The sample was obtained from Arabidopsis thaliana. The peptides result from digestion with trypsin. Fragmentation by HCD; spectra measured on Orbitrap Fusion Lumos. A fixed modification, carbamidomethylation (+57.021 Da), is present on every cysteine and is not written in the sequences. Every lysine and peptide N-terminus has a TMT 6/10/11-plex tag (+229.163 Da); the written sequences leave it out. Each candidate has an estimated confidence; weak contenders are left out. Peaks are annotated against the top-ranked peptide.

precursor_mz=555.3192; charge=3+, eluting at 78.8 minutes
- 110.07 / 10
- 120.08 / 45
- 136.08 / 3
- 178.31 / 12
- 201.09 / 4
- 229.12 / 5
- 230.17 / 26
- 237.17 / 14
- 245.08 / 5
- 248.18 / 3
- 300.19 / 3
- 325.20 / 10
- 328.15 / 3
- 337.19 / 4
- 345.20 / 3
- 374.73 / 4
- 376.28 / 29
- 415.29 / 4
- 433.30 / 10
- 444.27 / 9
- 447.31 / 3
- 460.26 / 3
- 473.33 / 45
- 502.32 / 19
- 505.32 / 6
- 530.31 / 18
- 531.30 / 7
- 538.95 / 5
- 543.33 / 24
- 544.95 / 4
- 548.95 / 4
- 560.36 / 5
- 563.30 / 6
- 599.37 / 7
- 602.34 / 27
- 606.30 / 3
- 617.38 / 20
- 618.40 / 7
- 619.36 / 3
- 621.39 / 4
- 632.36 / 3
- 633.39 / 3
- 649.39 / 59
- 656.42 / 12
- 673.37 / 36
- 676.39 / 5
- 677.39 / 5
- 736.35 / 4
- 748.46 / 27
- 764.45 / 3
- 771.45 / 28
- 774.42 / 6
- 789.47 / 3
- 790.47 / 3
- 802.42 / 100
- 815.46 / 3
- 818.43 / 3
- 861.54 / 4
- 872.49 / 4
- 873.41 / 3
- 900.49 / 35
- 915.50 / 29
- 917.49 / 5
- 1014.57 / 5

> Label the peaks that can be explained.
y1 +K (376.28) | y2 +P (473.33) | y2²⁺ (237.17) | y3 +S (560.36) | y4 +G (617.38) | y5 +F (764.45) | b1 +N[+0.9840] (345.20) | b2 +V (444.27) | b3 +V (543.33) | b4 +L (656.42) | b5 +D (771.45) | b6 +E (900.49) | y4-H2O (599.37) | y4-H2O²⁺ (300.19) | a6 (872.49) | imm. F (120.08) | whole tag (230.17)

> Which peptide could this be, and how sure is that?
N[+0.9840]VVLDEFGSPK - good, 90%

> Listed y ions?
y1, y2, y3, y4 and y5.